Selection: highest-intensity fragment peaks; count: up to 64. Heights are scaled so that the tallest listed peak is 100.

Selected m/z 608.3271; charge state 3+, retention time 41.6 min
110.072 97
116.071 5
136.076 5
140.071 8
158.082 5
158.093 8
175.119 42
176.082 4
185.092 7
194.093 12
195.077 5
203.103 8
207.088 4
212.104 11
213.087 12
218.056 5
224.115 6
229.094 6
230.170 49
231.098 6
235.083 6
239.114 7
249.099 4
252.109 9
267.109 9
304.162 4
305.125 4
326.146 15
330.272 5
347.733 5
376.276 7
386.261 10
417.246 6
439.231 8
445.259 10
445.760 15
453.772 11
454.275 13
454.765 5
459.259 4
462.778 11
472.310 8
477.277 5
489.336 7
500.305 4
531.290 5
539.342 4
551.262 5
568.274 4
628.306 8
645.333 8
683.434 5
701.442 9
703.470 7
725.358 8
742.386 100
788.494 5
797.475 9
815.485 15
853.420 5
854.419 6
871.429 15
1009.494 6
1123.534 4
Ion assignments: [(175.119, "y1 +R"), (304.162, "y2 +E"), (417.246, "y3 +L"), (531.290, "y4 +N"), (645.333, "y5 +N"), (742.386, "y6 +P"), (871.429, "y7 +E"), (231.098, "b2 +ET"), (701.442, "b4 +IK[TMT6plex]"), (815.485, "b5 +N"), (158.093, "y1-NH3"), (628.306, "y5-NH3"), (725.358, "y6-NH3"), (853.420, "y7-H2O"), (213.087, "b2-H2O"), (683.434, "b4-H2O"), (797.475, "b5-H2O"), (203.103, "a2"), (212.104, "int. PN"), (224.115, "int. NH-CO"), (229.094, "int. NN"), (239.114, "int. HE-CO"), (249.099, "int. HE-H2O"), (252.109, "int. NH"), (267.109, "int. HE"), (326.146, "int. PNN"), (439.231, "int. PNNL"), (472.310, "int. K[TMT6plex]N"), (568.274, "int. PNNLE"), (110.072, "H immonium"), (230.170, "tag ion")]
Putative peptide: ETIK[TMT6plex]NHEPNNLER
Confidence in the match: near certain
Error: +3.2 ppm; Explained intensity: 70%; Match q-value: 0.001; Protein's organism: Drosophila melanogaster; Precursor neutral mass: 1821.959 Da

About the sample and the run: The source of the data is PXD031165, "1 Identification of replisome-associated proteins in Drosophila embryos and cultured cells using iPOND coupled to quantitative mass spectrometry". The biological material was derived from Drosophila melanogaster. Sample conditions: extract: iPOND streptavidin pull-down of EdU-labelled nascent chromatin; multiplexed conditions: EdU pulse and thymidine chase replicates. The proteins were cleaved with trypsin. Note that fragmentation was by HCD.